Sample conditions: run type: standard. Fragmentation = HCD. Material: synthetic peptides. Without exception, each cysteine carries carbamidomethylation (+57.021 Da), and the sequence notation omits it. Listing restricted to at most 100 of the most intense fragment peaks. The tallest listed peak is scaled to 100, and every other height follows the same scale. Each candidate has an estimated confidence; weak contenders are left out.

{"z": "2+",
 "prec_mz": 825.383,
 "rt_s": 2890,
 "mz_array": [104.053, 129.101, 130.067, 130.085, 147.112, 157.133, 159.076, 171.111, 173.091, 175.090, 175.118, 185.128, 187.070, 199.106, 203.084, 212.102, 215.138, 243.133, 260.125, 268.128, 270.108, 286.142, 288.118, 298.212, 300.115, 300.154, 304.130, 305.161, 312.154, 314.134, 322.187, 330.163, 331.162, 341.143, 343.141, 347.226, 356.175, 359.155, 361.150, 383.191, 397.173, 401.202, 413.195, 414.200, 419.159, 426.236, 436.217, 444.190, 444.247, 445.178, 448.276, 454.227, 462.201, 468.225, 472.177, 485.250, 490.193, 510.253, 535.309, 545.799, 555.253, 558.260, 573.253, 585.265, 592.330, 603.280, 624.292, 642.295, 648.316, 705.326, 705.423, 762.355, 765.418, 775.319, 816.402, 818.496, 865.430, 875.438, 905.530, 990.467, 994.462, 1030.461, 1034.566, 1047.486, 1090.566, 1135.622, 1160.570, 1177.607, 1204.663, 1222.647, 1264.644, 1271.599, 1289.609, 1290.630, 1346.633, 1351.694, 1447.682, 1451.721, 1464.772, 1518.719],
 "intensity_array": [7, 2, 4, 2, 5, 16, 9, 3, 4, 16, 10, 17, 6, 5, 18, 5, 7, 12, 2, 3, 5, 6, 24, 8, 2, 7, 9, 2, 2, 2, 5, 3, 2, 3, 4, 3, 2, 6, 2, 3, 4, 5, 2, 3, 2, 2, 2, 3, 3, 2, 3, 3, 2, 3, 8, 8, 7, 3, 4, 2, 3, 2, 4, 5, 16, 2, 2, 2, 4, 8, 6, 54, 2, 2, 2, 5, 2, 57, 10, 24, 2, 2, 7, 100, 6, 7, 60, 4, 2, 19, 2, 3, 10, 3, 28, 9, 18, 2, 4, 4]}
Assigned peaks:
- y1, 175.118
- y2, 322.187
- y3, 485.250
- y4, 648.316
- y5, 705.326
- y6, 762.355
- y7, 875.438
- y8, 990.467
- y9, 1047.486
- y10, 1160.570
- y11, 1289.609
- y12, 1346.633
- y13, 1447.682
- y14, 1518.719
- b2, 203.084
- b3, 304.130
- b4, 361.150
- b5, 490.193
- b6, 603.280
- b8, 775.319
- y2-NH3, 305.161
- y3-NH3, 468.225
- y9-NH3, 1030.461
- y11-H2O, 1271.599
- b4-H2O, 343.141
- b5-H2O, 472.177
- b6-H2O, 585.265
- b7-H2O, 642.295
- a2, 175.090
- a5, 462.201
- TG internal, 159.076
- LG internal, 171.111
- AT internal, 173.091
- GE internal, 187.070
- EL-CO internal, 215.138
- EL internal, 243.133
- TGE-H2O internal, 270.108
- TGE internal, 288.118
- GEL internal, 300.154
- ATGE internal, 359.155
- TGEL internal, 401.202
- M immonium, 104.053
Assignment: MATGELGDLGGYYFR
Match confidence: 0.99
Cleavages seen: 14 of 14
Order taken from the database: none
Probable second peptide in the scan: AILESTESLLGSTSIK [z=2] - y1 147.112, b2 185.128, b3 298.212, y3 347.226, y4 448.276, y5 535.309, y6 592.330, y8 818.496, y9 905.530, y10 1034.566, y11 1135.622, y12 1222.647, y13 1351.694, y14 1464.772